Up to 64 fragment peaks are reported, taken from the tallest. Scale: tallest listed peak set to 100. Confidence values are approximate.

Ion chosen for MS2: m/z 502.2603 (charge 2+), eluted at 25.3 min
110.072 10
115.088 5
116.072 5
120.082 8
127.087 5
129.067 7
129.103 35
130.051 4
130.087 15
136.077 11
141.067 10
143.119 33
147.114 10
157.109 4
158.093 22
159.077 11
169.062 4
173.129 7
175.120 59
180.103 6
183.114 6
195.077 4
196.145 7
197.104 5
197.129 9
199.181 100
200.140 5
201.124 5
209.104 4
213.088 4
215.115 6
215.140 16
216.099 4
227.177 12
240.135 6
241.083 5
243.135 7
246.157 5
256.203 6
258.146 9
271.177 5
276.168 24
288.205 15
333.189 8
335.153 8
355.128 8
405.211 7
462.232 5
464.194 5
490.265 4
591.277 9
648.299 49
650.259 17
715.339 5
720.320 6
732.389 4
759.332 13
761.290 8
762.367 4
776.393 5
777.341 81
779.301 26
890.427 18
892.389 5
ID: LLEGEE[+57.0215]TR
Match confidence: doubtful
Also possible: LLEGE[+57.0215]ETR - doubtful
Localization is not certain.
Neutral mass: 1002.506 Da
Marked peaks for the leading candidate:
110.072 10 n/a
115.088 5 n/a
116.072 5 n/a
120.082 8 n/a
127.087 5 n/a
129.067 7 n/a
129.103 35 n/a
130.051 4 n/a
130.087 15 n/a
136.077 11 n/a
141.067 10 n/a
143.119 33 n/a
147.114 10 n/a
157.109 4 y1-H2O
158.093 22 y1-NH3
159.077 11 n/a
169.062 4 n/a
173.129 7 n/a
175.120 59 y1
180.103 6 n/a
183.114 6 n/a
195.077 4 n/a
196.145 7 n/a
197.104 5 n/a
197.129 9 n/a
199.181 100 a2
200.140 5 n/a
201.124 5 n/a
209.104 4 n/a
213.088 4 n/a
215.115 6 n/a
215.140 16 LE-CO internal
216.099 4 n/a
227.177 12 b2
240.135 6 n/a
241.083 5 n/a
243.135 7 LE internal
246.157 5 n/a
256.203 6 n/a
258.146 9 n/a
271.177 5 n/a
276.168 24 y2
288.205 15 n/a
333.189 8 n/a
335.153 8 n/a
355.128 8 n/a
405.211 7 n/a
462.232 5 y3
464.194 5 n/a
490.265 4 n/a
591.277 9 y4
648.299 49 y5
650.259 17 n/a
715.339 5 n/a
720.320 6 n/a
732.389 4 n/a
759.332 13 y6-H2O
761.290 8 n/a
762.367 4 n/a
776.393 5 n/a
777.341 81 y6
779.301 26 n/a
890.427 18 y7
892.389 5 n/a

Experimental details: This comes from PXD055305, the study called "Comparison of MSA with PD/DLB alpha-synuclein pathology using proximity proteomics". Taxonomy: Homo sapiens. Sample conditions: material: post-mortem brain sections (striatum and midbrain, pooled); extract: streptavidin bead capture of BAR-biotinylated proteins. Digest: trypsin. The instrument was Orbitrap Fusion, and the fragmentation method was HCD.